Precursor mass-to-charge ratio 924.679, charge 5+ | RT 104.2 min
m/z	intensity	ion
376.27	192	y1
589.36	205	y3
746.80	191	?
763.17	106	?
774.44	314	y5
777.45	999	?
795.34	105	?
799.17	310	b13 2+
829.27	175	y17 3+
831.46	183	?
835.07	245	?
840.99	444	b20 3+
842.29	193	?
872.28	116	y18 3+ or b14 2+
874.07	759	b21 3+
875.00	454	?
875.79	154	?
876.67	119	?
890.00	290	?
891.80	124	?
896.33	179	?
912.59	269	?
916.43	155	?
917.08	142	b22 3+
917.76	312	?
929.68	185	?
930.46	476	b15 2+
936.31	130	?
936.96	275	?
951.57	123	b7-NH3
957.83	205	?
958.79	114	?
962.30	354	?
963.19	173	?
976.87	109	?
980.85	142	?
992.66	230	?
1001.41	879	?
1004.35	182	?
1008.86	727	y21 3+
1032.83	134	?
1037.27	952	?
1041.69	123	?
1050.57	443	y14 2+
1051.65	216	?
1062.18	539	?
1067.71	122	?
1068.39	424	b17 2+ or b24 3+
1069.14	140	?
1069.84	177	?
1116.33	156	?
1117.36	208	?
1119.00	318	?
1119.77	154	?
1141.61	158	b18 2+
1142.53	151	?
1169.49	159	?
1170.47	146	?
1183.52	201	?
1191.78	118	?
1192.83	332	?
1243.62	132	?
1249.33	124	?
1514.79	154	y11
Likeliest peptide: (+229.16)-DLARPGEITQSQAFDFEFTHVEK(+229.16)PYESYTGQNVK(+229.16) [probable, 90%]
Mods: a TMT 6/10/11-plex tag on the N-terminus, a TMT 6/10/11-plex tag on K23 and a TMT 6/10/11-plex tag on K34
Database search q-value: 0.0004
Protein: Vacuolar protein sorting-associated protein 26B (Vps26b, Q8C0E2)
Residues: 92-125
Protein's organism: Mus musculus

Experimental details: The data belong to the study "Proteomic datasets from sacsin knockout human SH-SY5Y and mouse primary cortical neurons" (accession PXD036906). The sample analysed here came from Mus musculus. The digest was prepared with trypsin. Fragmentation: CID. Expect fragment mass errors of up to 0.5 m/z.